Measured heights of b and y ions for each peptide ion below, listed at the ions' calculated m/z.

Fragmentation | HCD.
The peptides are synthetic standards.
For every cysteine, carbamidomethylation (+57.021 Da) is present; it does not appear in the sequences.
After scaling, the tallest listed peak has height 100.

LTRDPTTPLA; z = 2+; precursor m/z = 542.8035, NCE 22
203.139: 1 [y(2)]
215.139: 1 [b(2)]
300.192: 100 [y(3)]
371.240: 1 [b(3)]
393.211: 3 [b(7) 2+]
401.239: 7 [y(4)]
441.738: 39 [b(8) 2+]
486.267: 3 [b(4)]
498.280: 49 [b(9) 2+]
599.340: 2 [y(6)]
684.367: 7 [b(6)]
785.415: 92 [b(7)]
870.468: 2 [y(8)]

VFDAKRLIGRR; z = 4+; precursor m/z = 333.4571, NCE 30
175.119: 48 [y(1)]
194.624: 2 [y(3) 2+]
247.144: 1 [b(2)]
251.166: 1 [y(4) 2+]
300.207: 2 [y(7) 3+]
307.708: 4 [y(5) 2+]
323.886: 100 [y(8) 3+]
362.228: 66 [y(9) 3+]
385.759: 3 [y(6) 2+]
388.242: 8 [y(3)]
411.251: 99 [y(10) 3+]
449.806: 9 [y(7) 2+]
485.325: 33 [y(8) 2+]
501.326: 2 [y(4)]
542.839: 52 [y(9) 2+]
614.410: 3 [y(5)]

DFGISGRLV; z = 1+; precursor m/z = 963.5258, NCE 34
231.170: 3 [y(2)]
263.103: 8 [b(2)]
320.124: 36 [b(3)]
387.271: 3 [y(3)]
433.208: 7 [b(4)]
444.293: 4 [y(4)]
520.240: 5 [b(5)]
531.325: 4 [y(5)]
644.409: 2 [y(6)]
701.430: 4 [y(7)]
733.363: 20 [b(7)]
846.447: 5 [b(8)]
848.499: 100 [y(8)]

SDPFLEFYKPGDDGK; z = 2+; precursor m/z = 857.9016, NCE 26
203.066: 1 [b(2)]
204.134: 9 [y(2)]
300.119: 5 [b(3)]
319.161: 7 [y(3)]
447.187: 9 [b(4)]
560.271: 12 [b(5)]
578.269: 1 [y(10) 2+]
588.262: 29 [y(6)]
634.812: 5 [y(11) 2+]
689.314: 10 [b(6)]
708.346: 3 [y(12) 2+]
716.357: 10 [y(7)]
756.872: 100 [y(13) 2+]
814.386: 2 [y(14) 2+]
836.383: 7 [b(7)]
879.421: 13 [y(8)]
999.446: 7 [b(8)]
1026.489: 19 [y(9)]
1155.532: 20 [y(10)]
1268.616: 9 [y(11)]
1396.642: 3 [b(12)]
1415.684: 3 [y(12)]
1511.669: 5 [b(13)]